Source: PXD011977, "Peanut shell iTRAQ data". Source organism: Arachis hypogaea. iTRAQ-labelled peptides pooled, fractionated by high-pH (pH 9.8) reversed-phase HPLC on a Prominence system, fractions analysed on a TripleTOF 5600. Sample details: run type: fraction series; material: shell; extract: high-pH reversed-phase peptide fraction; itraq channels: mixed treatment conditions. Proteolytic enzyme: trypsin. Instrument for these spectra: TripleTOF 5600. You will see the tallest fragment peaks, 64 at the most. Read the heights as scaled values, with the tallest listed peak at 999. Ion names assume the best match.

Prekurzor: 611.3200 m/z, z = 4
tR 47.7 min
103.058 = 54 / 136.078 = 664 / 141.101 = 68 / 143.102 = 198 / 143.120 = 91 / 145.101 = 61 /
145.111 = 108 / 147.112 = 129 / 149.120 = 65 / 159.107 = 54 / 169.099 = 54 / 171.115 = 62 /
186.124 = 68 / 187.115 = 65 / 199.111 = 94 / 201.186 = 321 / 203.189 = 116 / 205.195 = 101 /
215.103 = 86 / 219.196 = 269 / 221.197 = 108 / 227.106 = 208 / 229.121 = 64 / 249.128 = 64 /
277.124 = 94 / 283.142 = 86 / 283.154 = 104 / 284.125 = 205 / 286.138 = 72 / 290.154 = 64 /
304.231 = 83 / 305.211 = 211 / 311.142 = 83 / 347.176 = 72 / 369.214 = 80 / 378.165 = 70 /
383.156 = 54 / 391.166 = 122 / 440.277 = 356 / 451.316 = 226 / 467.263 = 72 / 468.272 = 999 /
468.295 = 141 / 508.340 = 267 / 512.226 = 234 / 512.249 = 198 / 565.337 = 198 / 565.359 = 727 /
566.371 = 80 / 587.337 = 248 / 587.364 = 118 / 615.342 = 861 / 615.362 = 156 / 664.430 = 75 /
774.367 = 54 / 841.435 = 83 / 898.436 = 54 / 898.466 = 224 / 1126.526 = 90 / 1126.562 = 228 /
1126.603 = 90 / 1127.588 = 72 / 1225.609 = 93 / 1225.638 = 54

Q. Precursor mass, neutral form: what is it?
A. Neutral mass = 4 × (m/z − 1.00728) = 2441.251 Da.

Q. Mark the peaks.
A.
451.316  y1
508.340  y2
565.359  y3
664.430  y4
468.272  b1
615.342  b2
841.435  b4
898.466  b5
1126.562  b7
1225.638  b8
440.277  a1
215.103  internal-DV
284.125  internal-PEG
286.138  internal-GID
378.165  internal-DVY
136.078  Imm-Y
305.211  intact tag

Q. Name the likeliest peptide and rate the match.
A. [iTRAQ8plex]-YFPEGIDVYFENVGGK[iTRAQ8plex]
Match confidence: 0.98

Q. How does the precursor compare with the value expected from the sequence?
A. The calculated value is m/z 611.3255, and the resulting error is -9.0 ppm.

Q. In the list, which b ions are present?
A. b1, b2, b4, b5, b7 and b8.

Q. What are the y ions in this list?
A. y1, y2, y3 and y4.